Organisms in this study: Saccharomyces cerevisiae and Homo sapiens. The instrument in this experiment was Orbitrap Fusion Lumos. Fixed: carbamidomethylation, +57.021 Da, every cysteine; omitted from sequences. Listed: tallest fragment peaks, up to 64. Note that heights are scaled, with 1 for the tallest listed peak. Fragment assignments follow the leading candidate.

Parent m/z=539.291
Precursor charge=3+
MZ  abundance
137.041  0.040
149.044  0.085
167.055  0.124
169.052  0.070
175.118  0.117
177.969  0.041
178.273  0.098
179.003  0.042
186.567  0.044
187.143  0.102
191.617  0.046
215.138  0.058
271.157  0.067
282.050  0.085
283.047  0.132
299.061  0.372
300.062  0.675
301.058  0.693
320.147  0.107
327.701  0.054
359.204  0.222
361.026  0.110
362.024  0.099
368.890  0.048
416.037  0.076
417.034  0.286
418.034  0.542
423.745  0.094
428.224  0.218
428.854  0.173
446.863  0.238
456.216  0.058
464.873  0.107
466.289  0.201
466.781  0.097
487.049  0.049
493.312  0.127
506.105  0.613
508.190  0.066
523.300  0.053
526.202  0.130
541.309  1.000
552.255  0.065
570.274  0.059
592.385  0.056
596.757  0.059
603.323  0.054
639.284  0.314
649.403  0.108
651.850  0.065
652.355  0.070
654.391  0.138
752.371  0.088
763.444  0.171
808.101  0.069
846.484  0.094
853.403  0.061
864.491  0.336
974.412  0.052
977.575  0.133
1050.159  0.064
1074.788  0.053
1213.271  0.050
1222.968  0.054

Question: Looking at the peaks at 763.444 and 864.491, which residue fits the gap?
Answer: The gap is 101.047, which matches threonine (T), residue mass 101.048.

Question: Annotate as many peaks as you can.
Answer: y1+ = 175.12 | y5-H3PO4++ = 271.16 | y5++ = 320.15 | y6-H3PO4++ = 327.70 | y3+ = 359.20 | b9-H2O++ = 423.75 | y4-H3PO4+ = 428.22 | b5+ = 493.31 | y4-H2O+ = 508.19 | y4+ = 526.20 | y5-H3PO4+ = 541.31 | b6+ = 592.39 | y5+ = 639.28 | b7+ = 649.40 | y6-H3PO4+ = 654.39 | y6+ = 752.37 | b8+ = 763.44 | b9-H2O+ = 846.48 | y7+ = 853.40 | b9+ = 864.49 | b10+ = 977.58

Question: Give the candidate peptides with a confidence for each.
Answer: KPPGIVGNTLLS(+79.97)PSR [0.98]

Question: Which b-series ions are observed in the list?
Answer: b5, b6, b7, b8, b9 and b10.